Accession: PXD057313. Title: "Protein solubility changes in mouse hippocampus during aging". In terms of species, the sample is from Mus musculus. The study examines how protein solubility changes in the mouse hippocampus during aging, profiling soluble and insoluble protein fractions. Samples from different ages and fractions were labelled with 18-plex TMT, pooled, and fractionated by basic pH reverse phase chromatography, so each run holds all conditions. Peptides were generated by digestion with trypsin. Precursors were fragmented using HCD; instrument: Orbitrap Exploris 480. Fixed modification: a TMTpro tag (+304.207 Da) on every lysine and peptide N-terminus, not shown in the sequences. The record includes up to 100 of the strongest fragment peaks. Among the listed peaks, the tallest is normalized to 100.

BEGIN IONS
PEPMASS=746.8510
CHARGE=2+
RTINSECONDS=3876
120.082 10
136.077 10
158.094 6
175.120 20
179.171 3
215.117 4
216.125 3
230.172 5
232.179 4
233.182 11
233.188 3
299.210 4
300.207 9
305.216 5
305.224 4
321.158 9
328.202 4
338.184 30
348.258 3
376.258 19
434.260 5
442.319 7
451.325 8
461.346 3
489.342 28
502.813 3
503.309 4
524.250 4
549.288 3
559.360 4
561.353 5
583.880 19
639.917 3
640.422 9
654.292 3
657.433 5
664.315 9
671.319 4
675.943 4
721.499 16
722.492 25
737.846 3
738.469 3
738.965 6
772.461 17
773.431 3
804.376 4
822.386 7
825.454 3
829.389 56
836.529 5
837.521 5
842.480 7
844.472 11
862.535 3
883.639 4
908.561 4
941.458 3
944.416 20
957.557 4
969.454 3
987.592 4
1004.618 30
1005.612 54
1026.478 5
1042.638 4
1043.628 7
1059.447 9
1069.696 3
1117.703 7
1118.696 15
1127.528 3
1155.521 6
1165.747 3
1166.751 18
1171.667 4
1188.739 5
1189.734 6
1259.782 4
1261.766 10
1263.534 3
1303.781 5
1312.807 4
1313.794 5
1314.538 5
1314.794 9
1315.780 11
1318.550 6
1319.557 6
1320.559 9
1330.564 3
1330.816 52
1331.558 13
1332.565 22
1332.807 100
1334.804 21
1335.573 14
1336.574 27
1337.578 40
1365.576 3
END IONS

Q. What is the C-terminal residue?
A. It is arginine (R).

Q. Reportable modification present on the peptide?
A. No modification to report.

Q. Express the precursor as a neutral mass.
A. The calculation (m/z − 1.00728) × 2 returns 1491.687 Da.

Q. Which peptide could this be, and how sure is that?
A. EDDGTFGEYR, probability 99%

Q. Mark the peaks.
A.
175.120: y1
338.184: y2
524.250: y4
671.319: y5
829.389: y7
944.416: y8
1059.447: y9
434.260: b1
549.288: b2
664.315: b3
822.386: b5
969.454: b6
1026.478: b7
1155.521: b8
158.094: y1-NH3
321.158: y2-NH3
654.292: y5-NH3
804.376: b5-H2O
941.458: a6
1127.528: a8
737.846: p-H2O^2
120.082: immonium F
136.077: immonium Y
305.216: intact tag

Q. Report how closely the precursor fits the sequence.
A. With a calculated m/z of 746.8474, the error comes to +4.8 ppm.

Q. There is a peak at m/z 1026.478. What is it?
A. mz=1026.478; ion=b7; description=the first 7 residues (EDDGTFG), charge 1+

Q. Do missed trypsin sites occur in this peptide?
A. It has none.